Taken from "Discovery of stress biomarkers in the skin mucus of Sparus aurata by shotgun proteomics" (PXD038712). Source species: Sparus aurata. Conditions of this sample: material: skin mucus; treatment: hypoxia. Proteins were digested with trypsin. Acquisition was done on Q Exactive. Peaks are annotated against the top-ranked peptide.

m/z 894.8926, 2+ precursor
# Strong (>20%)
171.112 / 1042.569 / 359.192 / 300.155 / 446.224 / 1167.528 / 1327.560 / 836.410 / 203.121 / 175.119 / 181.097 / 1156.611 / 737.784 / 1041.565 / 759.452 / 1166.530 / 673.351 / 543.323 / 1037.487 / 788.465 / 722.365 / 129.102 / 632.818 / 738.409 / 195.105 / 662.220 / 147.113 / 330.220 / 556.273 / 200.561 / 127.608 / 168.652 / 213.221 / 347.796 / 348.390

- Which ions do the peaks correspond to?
  y1-H2O (129.102); y1 (147.113); b2 (171.112); b3 (300.155); y3 (359.192); y4 (446.224); y5-H2O (556.273); y6 (673.351); y7 (836.410); y9 (1037.487); y10 (1166.530); y10 13C (1167.528)

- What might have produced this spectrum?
  VAEYC[Carbamidomethyl]ESNYVQSPDK
Certainty: near certain

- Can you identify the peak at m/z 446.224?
  The m/z 446.224 peak is y4, meaning the last 4 residues (SPDK), charge 1+.

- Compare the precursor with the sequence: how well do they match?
  With a calculated m/z of 894.8909, the error comes to +1.9 ppm.

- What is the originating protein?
  Abl-interactor 2b (ABI2, A0A671Y3C0), residues 29 to 43.